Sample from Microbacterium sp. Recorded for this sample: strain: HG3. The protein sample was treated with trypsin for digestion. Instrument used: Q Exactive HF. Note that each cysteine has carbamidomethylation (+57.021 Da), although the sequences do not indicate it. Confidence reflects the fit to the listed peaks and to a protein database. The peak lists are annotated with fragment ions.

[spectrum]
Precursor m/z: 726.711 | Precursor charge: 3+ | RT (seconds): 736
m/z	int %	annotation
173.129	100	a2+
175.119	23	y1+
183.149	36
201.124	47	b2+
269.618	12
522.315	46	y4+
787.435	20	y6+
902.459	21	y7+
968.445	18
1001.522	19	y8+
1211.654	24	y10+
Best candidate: TVTAHSNAGQPLVDHQPHLR
Confidence in the match: probable
Other possibilities: none found
Mods: none | Calculated mass: 2177.1090 Da | Explained intensity: 82% | Protein match: N-acetyl-gamma-glutamyl-phosphate reductase (argC, A0ACD4BA41) | Protein positions: 32-51 | Neutral mass: 2177.111 Da